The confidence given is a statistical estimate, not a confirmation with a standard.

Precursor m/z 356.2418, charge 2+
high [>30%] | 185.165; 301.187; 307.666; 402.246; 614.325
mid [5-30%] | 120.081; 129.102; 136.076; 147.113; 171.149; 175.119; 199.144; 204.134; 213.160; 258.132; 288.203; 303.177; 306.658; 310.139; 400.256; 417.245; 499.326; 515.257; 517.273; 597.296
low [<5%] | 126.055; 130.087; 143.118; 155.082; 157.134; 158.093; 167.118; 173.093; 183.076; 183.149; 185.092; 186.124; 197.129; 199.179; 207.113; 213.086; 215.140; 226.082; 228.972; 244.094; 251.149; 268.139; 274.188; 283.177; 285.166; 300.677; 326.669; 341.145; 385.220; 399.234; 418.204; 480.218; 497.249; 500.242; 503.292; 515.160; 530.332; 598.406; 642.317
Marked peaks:
147.11	y1 +K
204.13	y2 +G
301.19	y3 +P
400.26	y4 +V
499.33	y5 +V
213.16	b2 +IV
129.10	y1-H2O
130.09	y1-NH3
186.12	y2-H2O
283.18	y3-H2O
185.17	a2
Likeliest peptide: IVVVPGK - 98%
Modifications: none
Theoretical neutral mass: 710.4691 Da
Precursor error: -0.0 ppm
Bonds covered: 5 of 6
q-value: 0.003
Peptide ends: one end was not made by the enzyme

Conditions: Sample conditions: organism: Metallosphaera javensis; material: whole cells; treatment: none (host monoculture). The proteins underwent trypsin digestion. Peptides were fragmented with HCD and the spectra were recorded on Orbitrap Exploris 480.